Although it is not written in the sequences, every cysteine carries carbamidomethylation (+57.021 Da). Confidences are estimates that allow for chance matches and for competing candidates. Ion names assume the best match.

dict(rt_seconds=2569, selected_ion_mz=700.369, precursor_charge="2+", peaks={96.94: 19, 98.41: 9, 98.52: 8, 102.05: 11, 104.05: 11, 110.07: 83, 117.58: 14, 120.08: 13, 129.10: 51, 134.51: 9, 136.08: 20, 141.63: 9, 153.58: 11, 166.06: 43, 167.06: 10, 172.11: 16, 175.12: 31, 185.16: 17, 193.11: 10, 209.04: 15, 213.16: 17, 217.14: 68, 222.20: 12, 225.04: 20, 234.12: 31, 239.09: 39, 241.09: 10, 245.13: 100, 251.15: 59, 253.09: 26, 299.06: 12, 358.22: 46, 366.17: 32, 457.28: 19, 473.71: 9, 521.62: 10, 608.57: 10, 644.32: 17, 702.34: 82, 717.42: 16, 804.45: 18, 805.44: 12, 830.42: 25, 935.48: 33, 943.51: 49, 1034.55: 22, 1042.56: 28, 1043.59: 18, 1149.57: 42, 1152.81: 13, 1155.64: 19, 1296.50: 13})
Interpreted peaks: 175.12 [y1 +R], 717.42 [y7], 804.45 [y8 +S], 935.48 [y9 +M], 1034.55 [y10 +V], 1149.57 [y11 +D], 251.15 [b2 +IH], 366.17 [b3 +D], 104.05 [imm(M)], 110.07 [imm(H)]
Ranked matches:
#1 IHDVMSTGVLTAR	0.99
Formula: C59H102N18O19S | Calculated mass: 1398.7289 Da | Explained intensity: 26% | Backbone bonds with an ion: 6 of 12 | Neutral mass: 1398.723 Da | Order taken from the database: I1-H2, T7-A12
Probably co-isolated: MIIVLKPEATER, charge 2, m/z 700.40; its peaks: 245.13 [b2], 358.22 [b3], 457.28 [b4], 702.34 [y6], 943.51 [y8]

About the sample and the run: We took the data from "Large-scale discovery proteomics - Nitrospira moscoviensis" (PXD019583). The sample material stems from Nitrospira moscoviensis. Sample details: run type: fraction series; strain: M-1; genome: NZ_CP011801.1; material: cells; medium: NOB mineral salts medium with nitrite; setting: membrane bioreactor, steady state; extract: soluble protein fraction, high pH reversed-phase fractionated; fraction: high pH fraction 6. Digestion enzyme: trypsin. Measurements were performed with Q Exactive as the instrument.